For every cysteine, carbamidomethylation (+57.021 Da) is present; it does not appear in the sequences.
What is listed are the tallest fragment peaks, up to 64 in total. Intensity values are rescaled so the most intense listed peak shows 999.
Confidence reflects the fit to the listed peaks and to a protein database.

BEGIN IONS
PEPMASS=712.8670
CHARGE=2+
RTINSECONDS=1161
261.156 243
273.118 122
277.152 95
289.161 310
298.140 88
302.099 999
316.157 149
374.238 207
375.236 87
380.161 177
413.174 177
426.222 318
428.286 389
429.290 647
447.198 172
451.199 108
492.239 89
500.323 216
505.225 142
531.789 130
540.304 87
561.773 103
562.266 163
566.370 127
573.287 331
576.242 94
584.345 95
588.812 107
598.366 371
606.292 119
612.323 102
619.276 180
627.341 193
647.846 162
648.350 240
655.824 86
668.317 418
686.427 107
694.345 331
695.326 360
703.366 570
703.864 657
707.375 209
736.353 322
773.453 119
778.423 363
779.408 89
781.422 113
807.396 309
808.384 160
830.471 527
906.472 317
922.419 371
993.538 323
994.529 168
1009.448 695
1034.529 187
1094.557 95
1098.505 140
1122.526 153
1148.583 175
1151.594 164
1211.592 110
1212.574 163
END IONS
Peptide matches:
* GGGTGTYGSGVGVLGGK selected as M+1 - fairly high, 90%
Mods: none; Chemical formula: C60H98N18O22; Intensity explained: 22%; Neutral mass: 1423.719 Da (M+1 peak)
Identified fragments: 703.864: prec-H2O++ isotope, 703.366: prec-H2O++, 830.471: y10+, 993.538: y11+, 261.156: y3+, 374.238: y4+, 413.174: b6-H2O+, 1151.594: y13+, 273.118: b4+, 773.453: y9+, 686.427: y8+, 576.242: b7-H2O+

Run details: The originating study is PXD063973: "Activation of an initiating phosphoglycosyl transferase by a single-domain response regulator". The sample derives from Myxococcus xanthus DK 1622. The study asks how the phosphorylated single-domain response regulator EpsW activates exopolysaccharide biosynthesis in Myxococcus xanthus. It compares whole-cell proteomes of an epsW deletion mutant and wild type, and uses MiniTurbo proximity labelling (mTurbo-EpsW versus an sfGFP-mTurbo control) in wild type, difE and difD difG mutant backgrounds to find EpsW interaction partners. Experimental condition: strain: DK1622 background; material: cells. The enzyme used for digestion was trypsin. For these measurements the instrument was Orbitrap Exploris 480 and fragmentation was done by HCD.